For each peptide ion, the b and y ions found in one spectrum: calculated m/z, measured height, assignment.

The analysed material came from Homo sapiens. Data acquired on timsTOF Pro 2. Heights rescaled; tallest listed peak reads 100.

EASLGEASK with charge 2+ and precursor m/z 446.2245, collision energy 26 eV
234.145	17	y2+
288.119	11	b3+
305.182	17	y3+
434.225	8	y4+
458.225	5	b5+
491.246	100	y5+
604.330	27	y6+
691.362	70	y7+
762.399	21	y8+

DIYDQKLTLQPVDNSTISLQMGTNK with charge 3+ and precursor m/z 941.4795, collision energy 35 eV
362.203	41	y3+
392.182	18	b3+
419.225	61	y4+
439.724	61	y8++
489.251	31	b8++
496.266	60	y9++
507.209	34	b4+
545.793	37	b9++
550.265	45	y5+
590.306	61	y11++
609.822	69	b10++
635.267	100	b5+
647.327	46	y12++
658.348	38	b11++
678.324	36	y6+
704.840	42	y13++
707.882	45	b12++
763.362	16	b6+
765.396	55	b13++
791.408	83	y7+
802.901	97	y15++
822.417	44	b14++
865.933	44	b15++
866.930	83	y16++
876.446	33	b7+
878.440	78	y8+
916.457	60	b16++
923.472	67	y17++
972.999	48	b17++
973.996	62	y18++
977.494	70	b8+
991.524	29	y9+
1016.515	47	b18++
1030.538	34	y19++
1090.578	47	b9+
1092.572	34	y10+
1094.586	8	y20++
1137.087	42	b20++
1158.615	46	y21++
1179.604	61	y11+
1202.607	86	b21++
1216.129	57	y22++
1218.636	73	b10+
1231.118	36	b22++
1293.647	29	y12+
1338.663	28	b24++
1408.674	8	y13+
1414.758	20	b12+

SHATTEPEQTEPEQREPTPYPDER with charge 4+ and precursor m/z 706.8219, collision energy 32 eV
225.098	10	b2+
296.135	3	b3+
304.162	11	y2+
340.156	23	y5++
362.667	22	b7++
388.682	13	y6++
397.183	12	b4+
419.188	13	y3+
427.188	14	b8++
439.206	8	y7++
487.733	18	y8++
491.217	17	b9++
498.231	8	b5+
516.241	30	y4+
541.741	17	b10++
606.262	21	b11++
627.273	55	b6+
630.304	13	y10++
679.305	6	y5+
694.334	13	y11++
724.326	25	b7+
758.855	24	y12++
776.357	27	y6+
807.381	100	y13++
853.369	18	b8+
861.390	13	b15++
871.903	23	y14++
877.405	17	y7+
922.427	21	y15++
925.911	6	b16++
974.438	8	b17++
974.458	2	y8+
981.427	13	b9+
986.456	21	y16++
1024.961	27	b18++
1050.977	11	y17++
1073.488	9	b19++
1082.475	16	b10+
1211.517	12	b11+

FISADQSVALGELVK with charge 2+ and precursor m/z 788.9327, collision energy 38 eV
246.181	63	y2+
261.160	54	b2+
348.192	58	b3+
359.265	7	y3+
534.256	34	b5+
545.329	45	y5+
658.413	100	y6+
662.314	43	b6+
729.451	48	y7+
749.346	34	b7+
828.519	32	y8+
848.415	6	b8+
915.551	66	y9+
919.452	16	b9+
1032.536	24	b10+
1043.609	31	y10+
1089.557	54	b11+
1158.636	24	y11+
1218.600	40	b12+
1229.674	46	y12+
1316.706	60	y13+
1430.753	24	b14+

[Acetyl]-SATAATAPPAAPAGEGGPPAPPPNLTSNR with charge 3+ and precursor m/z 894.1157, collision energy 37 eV
302.135	34	b3+
373.172	22	b4+
444.209	45	b5+
498.267	30	y9++
545.257	30	b6+
590.326	30	y5+
616.294	36	b7+
630.838	44	y12++
659.349	31	y13++
687.860	43	y14++
704.369	11	y6+
752.381	18	y15++
801.421	14	y7+
816.410	53	y17++
864.937	41	y18++
881.436	29	b10+
898.474	23	y8+
900.455	37	y19++
952.473	5	b11+
984.500	29	y21++
995.527	84	y9+
1033.027	100	y22++
1049.526	22	b12+
1066.564	8	y10+
1068.545	32	y23++
1119.069	25	y24++
1120.563	37	b13+
1154.588	26	y25++
1163.617	29	y11+
1190.106	24	y26++
1260.670	27	y12+
1306.627	11	b15+
1363.649	12	b16+
1420.670	29	b17+

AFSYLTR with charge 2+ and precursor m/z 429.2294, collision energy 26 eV
389.251	17	y3+
469.208	12	b4+
552.314	57	y4+
639.346	100	y5+
786.414	11	y6+

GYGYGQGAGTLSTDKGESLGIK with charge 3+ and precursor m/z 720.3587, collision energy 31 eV
221.092	17	b2+
278.114	20	b3+
441.177	6	b4+
517.334	12	y5+
624.346	16	y12++
626.257	3	b6+
703.380	18	y14++
703.398	6	y7+
738.899	17	y15++
767.410	27	y16++
831.439	14	y17++
831.493	15	y8+
859.950	100	y18++
941.481	11	y19++
946.520	6	y9+
969.992	21	y20++
1025.469	10	b11+
1134.600	6	y11+
1247.684	8	y12+
1405.753	12	y14+

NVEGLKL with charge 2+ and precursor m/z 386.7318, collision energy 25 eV
260.197	40	y2+
373.281	100	y3+
430.302	44	y4+
513.267	48	b5+
559.345	40	y5+
641.362	35	b6+
658.413	63	y6+

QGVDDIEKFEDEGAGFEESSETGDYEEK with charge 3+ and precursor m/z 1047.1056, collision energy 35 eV
276.155	72	y2+
405.198	69	y3+
568.261	72	y4+
628.294	49	b6+
683.288	22	y5+
740.310	50	y6+
767.339	66	b14++
803.823	74	y14++
841.357	62	y7+
867.852	57	y16++
869.384	100	b16++
932.374	63	y17++
933.905	60	b17++
970.400	11	y8+
998.426	81	b18++
1032.500	37	b9+
1041.942	56	b19++
1054.409	13	y19++
1057.432	24	y9+
1085.458	67	b20++
1127.943	39	y20++
1144.464	57	y10+
1149.980	57	b21++
1200.504	77	b22++
1256.512	22	y22++
1273.507	22	y11+
1286.528	22	b24++
1402.549	14	y12+
1497.102	82	b27++
1549.618	13	y13+

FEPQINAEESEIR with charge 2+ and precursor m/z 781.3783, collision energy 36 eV
277.118	33	b2+
288.203	70	y2+
417.246	35	y3+
502.230	40	b4+
504.278	41	y4+
615.314	63	b5+
633.320	46	y5+
729.357	26	b6+
762.363	61	y6+
800.394	34	b7+
833.400	100	y7+
929.436	49	b8+
947.443	82	y8+
1058.479	14	b9+
1060.527	31	y9+
1188.585	20	y10+
1274.554	29	b11+
1285.638	31	y11+